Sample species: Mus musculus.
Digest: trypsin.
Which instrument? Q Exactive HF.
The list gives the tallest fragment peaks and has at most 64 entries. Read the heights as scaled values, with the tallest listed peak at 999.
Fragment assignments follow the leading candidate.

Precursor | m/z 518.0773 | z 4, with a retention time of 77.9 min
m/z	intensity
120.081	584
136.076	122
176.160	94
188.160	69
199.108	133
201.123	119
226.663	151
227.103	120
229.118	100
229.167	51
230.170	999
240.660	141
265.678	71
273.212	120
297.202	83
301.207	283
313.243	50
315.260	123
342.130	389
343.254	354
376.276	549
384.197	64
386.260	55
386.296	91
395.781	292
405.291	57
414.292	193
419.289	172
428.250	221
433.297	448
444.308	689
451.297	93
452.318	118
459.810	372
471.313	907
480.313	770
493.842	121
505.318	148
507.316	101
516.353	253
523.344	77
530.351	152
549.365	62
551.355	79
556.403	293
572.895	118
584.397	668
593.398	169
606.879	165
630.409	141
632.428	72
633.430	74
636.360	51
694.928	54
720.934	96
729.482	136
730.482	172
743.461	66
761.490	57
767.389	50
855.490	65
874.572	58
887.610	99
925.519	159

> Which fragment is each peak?
376.276 is y1, 433.297 is y2, 395.781 is y3++, 459.810 is y4++, 516.353 is y5++, 572.895 is y6++, 630.409 is y7++, 694.928 is y8++, 743.461 is y9++, 301.207 is b1, 414.292 is b2, 471.313 is b3, 584.397 is b4, 925.519 is b7, 451.297 is y4-NH3++, 273.212 is a1, 386.296 is a2, 556.403 is a4, 342.130 is internal PED, 230.170 is intact tag

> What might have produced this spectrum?
[TMT6plex]-AIGLPEDLIQK[TMT6plex]GK[TMT6plex] (prob. 99%)

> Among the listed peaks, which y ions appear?
y1, y2, y3, y4, y5, y6, y7, y8 and y9.